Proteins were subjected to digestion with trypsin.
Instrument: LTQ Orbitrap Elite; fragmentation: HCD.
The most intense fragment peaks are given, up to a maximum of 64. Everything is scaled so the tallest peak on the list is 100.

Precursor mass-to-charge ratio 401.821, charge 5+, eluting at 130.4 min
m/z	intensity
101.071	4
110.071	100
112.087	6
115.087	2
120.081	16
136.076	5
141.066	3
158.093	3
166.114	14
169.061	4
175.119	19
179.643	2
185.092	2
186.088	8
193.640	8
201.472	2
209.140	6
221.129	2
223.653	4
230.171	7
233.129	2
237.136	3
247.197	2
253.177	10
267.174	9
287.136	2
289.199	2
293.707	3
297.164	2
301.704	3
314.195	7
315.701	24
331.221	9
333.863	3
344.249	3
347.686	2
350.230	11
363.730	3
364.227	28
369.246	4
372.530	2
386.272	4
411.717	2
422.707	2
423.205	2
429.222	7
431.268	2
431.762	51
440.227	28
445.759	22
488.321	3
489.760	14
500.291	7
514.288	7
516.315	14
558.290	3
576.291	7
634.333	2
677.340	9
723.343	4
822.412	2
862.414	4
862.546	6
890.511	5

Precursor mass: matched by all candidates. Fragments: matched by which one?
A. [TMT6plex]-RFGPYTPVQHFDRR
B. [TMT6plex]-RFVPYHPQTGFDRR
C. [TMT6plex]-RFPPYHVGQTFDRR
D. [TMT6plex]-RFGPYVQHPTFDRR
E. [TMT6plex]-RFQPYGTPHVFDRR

Which one? C, [TMT6plex]-RFPPYHVGQTFDRR. How many b and y ions does each candidate match? 8 for A, 8 for B, 18 for C, 9 for D and 7 for E.

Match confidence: near certain
Peaks accounted for: imm(Q) = 101.071, imm(H) = 110.071, imm(R-NH3) = 112.087, imm(F) = 120.081, imm(Y) = 136.076, y1-NH3 = 158.093, y2++ = 166.114, y1 = 175.119, internal-GQ = 186.088, b1++ = 193.640, internal-HV-CO = 209.140, whole tag = 230.171, internal-HV = 237.136, b2++ = 267.174, internal-GQT = 287.136, y4++ = 297.164, y2-NH3 = 314.195, b3++ = 315.701, y2 = 331.221, y5++ = 347.686, b4++ = 364.227, y9+++ = 372.530, b1 = 386.272, y6++ = 411.717, y3-NH3 = 429.222, y7++ = 440.227, b5++ = 445.759, y8++ = 489.760, b6++ = 514.288, b2-NH3 = 516.315, y9++ = 558.290, y4-NH3 = 576.291, y5-NH3 = 677.340, y7-NH3 = 862.414, b5 = 890.511